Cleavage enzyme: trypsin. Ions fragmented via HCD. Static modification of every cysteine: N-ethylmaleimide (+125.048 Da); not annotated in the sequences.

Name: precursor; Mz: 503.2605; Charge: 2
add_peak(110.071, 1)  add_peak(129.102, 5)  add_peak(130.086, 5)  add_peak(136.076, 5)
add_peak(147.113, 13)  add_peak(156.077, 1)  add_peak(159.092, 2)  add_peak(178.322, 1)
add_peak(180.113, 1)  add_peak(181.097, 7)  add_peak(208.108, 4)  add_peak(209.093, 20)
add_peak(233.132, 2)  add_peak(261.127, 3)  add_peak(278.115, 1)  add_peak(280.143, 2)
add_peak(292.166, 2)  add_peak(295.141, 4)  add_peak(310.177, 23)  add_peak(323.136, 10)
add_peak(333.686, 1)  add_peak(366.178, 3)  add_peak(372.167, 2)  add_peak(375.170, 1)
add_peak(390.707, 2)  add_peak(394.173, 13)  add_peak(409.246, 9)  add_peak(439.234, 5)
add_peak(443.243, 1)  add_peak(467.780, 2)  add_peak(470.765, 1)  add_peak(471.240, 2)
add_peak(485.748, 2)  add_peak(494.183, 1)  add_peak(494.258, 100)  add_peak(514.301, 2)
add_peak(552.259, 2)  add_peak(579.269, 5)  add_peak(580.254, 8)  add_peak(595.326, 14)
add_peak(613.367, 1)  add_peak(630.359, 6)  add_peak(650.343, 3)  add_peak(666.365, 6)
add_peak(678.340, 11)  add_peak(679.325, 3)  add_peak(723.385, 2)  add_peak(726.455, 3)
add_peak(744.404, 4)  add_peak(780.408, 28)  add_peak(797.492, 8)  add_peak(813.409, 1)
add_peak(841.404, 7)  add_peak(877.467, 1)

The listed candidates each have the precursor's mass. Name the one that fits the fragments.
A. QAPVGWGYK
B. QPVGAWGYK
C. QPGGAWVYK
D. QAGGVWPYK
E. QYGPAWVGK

Answer: C
The b and y ions that match come to 4 for A, 6 for B, 11 for C, 4 for D and 3 for E.

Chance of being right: 99%
Fragment matches:
mz,ion
147.113,y1
310.177,y2
409.246,y3
595.326,y4
666.365,y5
333.686,y5^2
723.385,y6
780.408,y7
390.707,y7^2
877.467,y8
439.234,y8^2
129.102,y1-18
130.086,y1-17
292.166,y2-18
208.108,b2-18
209.093,b2-17
323.136,b4-17
394.173,b5-17
579.269,b6-18
580.254,b6-17
678.340,b7-18
679.325,b7-17
841.404,b8-18
494.258,precursor-18^2
372.167,internal GGAW
136.076,Y immonium
159.092,W immonium